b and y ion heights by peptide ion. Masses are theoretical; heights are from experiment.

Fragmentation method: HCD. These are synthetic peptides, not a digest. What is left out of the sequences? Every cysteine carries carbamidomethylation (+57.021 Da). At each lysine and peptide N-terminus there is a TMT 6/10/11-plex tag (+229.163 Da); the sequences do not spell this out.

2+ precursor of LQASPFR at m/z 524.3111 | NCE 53
```
175.119[1.000] (y1)
322.187[0.040] (y2)
343.254[0.640] (b1)
419.240[0.130] (y3)
471.313[0.720] (b2)
506.272[0.040] (y4)
542.350[0.310] (b3)
577.309[0.030] (y5)
629.382[0.110] (b4)
705.368[0.020] (y6)
```

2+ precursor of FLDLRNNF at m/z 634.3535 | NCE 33
```
280.129[0.020] (y2)
377.239[0.090] (b1)
437.771[0.080] (b5++)
490.323[0.040] (b2)
494.793[0.030] (b6++)
550.273[0.020] (y4)
551.814[0.060] (b7++)
605.350[1.000] (b3)
663.357[0.940] (y5)
718.434[0.070] (b4)
778.384[0.030] (y6)
891.468[0.060] (y7)
```

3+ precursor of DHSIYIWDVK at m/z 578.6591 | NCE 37
```
241.632[0.170] (b2++)
285.148[0.510] (b3++)
341.690[0.480] (b4++)
345.197[0.390] (b1)
376.276[0.820] (y1)
423.221[0.290] (b5++)
475.344[1.000] (y2)
482.256[0.250] (b2)
569.288[0.740] (b3)
590.371[0.920] (y3)
630.317[0.020] (b8++)
682.372[0.730] (b4)
776.450[0.750] (y4)
845.435[0.560] (b5)
889.534[0.120] (y5)
958.520[0.110] (b6)
1052.598[0.070] (y6)
```

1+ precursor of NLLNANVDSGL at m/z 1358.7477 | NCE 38
```
344.213[1.000] (b1)
457.297[0.880] (b2)
570.381[0.490] (b3)
684.424[0.520] (b4)
755.461[0.190] (b5)
869.504[0.200] (b6)
968.573[0.030] (b7)
1083.600[0.050] (b8)
```

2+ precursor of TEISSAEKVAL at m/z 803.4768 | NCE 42
```
203.139[0.010] (y2)
331.218[0.400] (b1)
460.260[1.000] (b2)
573.345[0.320] (b3)
638.372[0.020] (y10++)
652.877[0.340] (b8++)
659.465[0.180] (y4)
660.377[0.210] (b4)
702.411[0.120] (b9++)
737.930[0.050] (b10++)
747.409[0.220] (b5)
788.508[0.070] (y5)
818.446[0.160] (b6)
859.545[0.060] (y6)
946.577[0.070] (y7)
947.488[0.260] (b7)
1033.609[0.100] (y8)
1275.736[0.020] (y10)
```

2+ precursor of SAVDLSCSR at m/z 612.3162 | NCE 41
```
175.119[0.350] (y1)
262.151[0.100] (y2)
317.202[0.190] (b1)
388.239[0.250] (b2)
422.182[0.030] (y3)
487.308[0.160] (b3)
509.214[0.030] (y4)
602.335[0.900] (b4)
622.298[1.000] (y5)
715.419[0.160] (b5)
737.325[0.040] (y6)
802.451[0.140] (b6)
836.393[0.080] (y7)
907.430[0.080] (y8)
962.481[0.030] (b7)
```

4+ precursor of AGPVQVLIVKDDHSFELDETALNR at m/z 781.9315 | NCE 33
```
120.081[0.074] (imm F)
175.119[0.111] (y1)
358.229[0.407] (b2)
473.283[0.111] (y4)
554.350[0.500] (b4)
574.331[0.259] (y5)
611.033[0.185] (b13+++)
640.044[0.333] (b14+++)
682.409[1.000] (b5)
703.373[0.426] (y6)
732.081[0.407] (b16+++)
781.477[0.778] (b6)
790.003[0.389] (b11++)
808.118[0.204] (b18+++)
818.400[0.537] (y7)
847.516[0.648] (b12++)
894.561[0.333] (b7)
916.046[0.093] (b13++)
931.484[0.407] (y8)
1010.003[0.259] (y15++)
1059.537[0.519] (y16++)
1060.527[0.426] (y9)
1116.079[0.463] (y17++)
1172.621[0.407] (y18++)
1207.595[0.407] (y10)
1222.155[0.093] (y19++)
1294.627[0.241] (y11)
1431.686[0.093] (y12)
```

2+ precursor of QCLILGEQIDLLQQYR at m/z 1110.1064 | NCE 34
```
175.119[0.240] (y1)
338.182[0.080] (y2)
358.229[0.580] (b1)
466.241[0.120] (y3)
518.259[0.510] (b2)
594.299[0.160] (y4)
631.344[0.690] (b3)
707.383[0.090] (y5)
744.428[1.000] (b4)
820.468[0.810] (y6)
857.512[0.620] (b5)
914.533[0.160] (b6)
935.495[0.140] (y7)
1043.576[0.250] (b7)
1048.579[0.050] (y8)
1171.634[0.110] (b8)
1176.637[0.120] (y9)
1284.718[0.070] (b9)
1305.680[0.050] (y10)
1362.701[0.300] (y11)
1399.745[0.180] (b10)
1475.785[0.160] (y12)
1512.829[0.040] (b11)
1588.869[0.060] (y13)
```

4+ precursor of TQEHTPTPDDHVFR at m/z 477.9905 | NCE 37
```
175.119[0.270] (y1)
279.661[0.260] (y4++)
322.187[0.440] (y2)
331.218[0.120] (b1)
337.174[0.220] (y5++)
361.845[0.010] (y9+++)
363.193[0.470] (b4++)
394.688[0.060] (y6++)
413.716[0.240] (b5++)
421.256[0.640] (y3)
443.214[0.460] (y7++)
459.276[0.350] (b2)
462.243[0.020] (b6++)
493.738[0.090] (y8++)
512.767[0.050] (b7++)
542.265[0.010] (y9++)
558.315[0.390] (y4)
588.319[1.000] (b3)
618.807[0.020] (b9++)
673.342[0.220] (y5)
676.320[0.030] (b10++)
725.378[0.160] (b4)
788.369[0.170] (y6)
826.426[0.080] (b5)
885.421[0.520] (y7)
986.469[0.070] (y8)
1024.526[0.010] (b7)
1083.522[0.030] (y9)
```

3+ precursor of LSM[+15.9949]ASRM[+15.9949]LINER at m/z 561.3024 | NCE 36
```
175.119[1.000] (y1)
266.148[0.020] (y4++)
304.162[0.080] (y2)
322.690[0.020] (y5++)
343.254[0.170] (b1)
396.208[0.020] (y6++)
418.204[0.260] (y3)
430.286[0.150] (b2)
446.250[0.120] (b6++)
474.258[0.080] (y7++)
519.767[0.050] (b7++)
531.289[0.410] (y4)
553.293[0.080] (y9++)
576.309[0.090] (b8++)
577.322[0.140] (b3)
632.851[0.040] (b9++)
644.373[0.340] (y5)
648.359[0.100] (b4)
689.873[0.100] (b10++)
735.391[0.050] (b5)
754.394[0.040] (b11++)
791.408[0.080] (y6)
```

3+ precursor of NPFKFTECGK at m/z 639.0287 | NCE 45
```
344.213[1.000] (b1)
376.276[0.310] (y1)
433.297[0.280] (y2)
441.266[0.150] (b2)
473.300[0.100] (b4++)
546.834[0.040] (b5++)
588.334[0.170] (b3)
593.328[0.430] (y3)
597.358[0.010] (b6++)
661.879[0.030] (b7++)
664.376[0.040] (y7++)
722.370[0.210] (y4)
737.910[0.030] (y8++)
786.436[0.110] (y9++)
823.418[0.280] (y5)
945.592[0.020] (b4)
970.487[0.290] (y6)
```

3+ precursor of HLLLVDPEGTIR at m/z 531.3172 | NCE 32
```
175.119[0.040] (y1)
240.660[0.070] (b2++)
288.203[0.010] (y2)
297.202[0.270] (b3++)
336.687[0.390] (y6++)
353.744[0.250] (b4++)
367.229[0.170] (b1)
394.201[0.050] (y7++)
403.279[0.010] (b5++)
446.272[0.200] (y4)
460.792[0.120] (b6++)
480.313[0.410] (b2)
575.315[0.140] (y5)
593.397[0.620] (b3)
672.367[1.000] (y6)
706.481[0.350] (b4)
787.394[0.280] (y7)
805.550[0.060] (b5)
886.463[0.130] (y8)
920.577[0.120] (b6)
999.547[0.060] (y9)
```